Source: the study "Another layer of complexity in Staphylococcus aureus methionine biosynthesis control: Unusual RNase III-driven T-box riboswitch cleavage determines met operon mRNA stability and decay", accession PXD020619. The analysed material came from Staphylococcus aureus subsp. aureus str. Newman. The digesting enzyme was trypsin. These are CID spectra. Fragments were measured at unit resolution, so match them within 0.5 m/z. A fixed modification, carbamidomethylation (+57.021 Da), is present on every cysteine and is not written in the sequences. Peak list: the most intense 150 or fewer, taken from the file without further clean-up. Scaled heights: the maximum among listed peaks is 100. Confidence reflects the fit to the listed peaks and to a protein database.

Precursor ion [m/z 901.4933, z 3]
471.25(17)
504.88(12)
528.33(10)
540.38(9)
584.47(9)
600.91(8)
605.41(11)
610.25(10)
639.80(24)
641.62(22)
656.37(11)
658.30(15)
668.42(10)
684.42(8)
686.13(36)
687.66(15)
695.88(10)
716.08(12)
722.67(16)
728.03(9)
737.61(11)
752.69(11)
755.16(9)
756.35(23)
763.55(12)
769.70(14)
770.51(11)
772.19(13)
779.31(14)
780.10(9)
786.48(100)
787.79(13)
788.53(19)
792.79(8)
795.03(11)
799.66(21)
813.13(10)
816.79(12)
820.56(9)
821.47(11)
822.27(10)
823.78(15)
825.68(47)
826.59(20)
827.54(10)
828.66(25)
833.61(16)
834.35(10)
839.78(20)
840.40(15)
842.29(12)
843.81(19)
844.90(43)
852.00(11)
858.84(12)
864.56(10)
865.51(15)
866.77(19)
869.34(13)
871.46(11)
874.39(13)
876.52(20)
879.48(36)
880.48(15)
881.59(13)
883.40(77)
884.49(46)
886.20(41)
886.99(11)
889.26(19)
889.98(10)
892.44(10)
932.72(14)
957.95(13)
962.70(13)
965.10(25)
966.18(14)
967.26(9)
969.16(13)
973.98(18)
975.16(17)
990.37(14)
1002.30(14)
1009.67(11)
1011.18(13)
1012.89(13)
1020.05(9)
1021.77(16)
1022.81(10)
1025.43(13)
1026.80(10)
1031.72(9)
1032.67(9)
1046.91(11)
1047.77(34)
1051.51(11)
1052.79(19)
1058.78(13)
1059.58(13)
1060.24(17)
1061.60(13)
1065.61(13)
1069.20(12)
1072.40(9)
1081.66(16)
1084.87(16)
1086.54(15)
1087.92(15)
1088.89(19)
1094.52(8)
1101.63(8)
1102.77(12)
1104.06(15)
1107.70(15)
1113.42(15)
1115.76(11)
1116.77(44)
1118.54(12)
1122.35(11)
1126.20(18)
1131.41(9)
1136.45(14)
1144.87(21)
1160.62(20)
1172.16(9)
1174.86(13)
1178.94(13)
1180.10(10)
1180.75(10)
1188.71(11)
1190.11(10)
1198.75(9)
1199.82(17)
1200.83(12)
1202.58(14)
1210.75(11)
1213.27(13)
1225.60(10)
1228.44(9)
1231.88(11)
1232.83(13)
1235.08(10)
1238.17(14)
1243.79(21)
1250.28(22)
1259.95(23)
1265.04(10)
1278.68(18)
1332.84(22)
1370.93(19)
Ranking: no reliable match
Observed mass: 2701.458 Da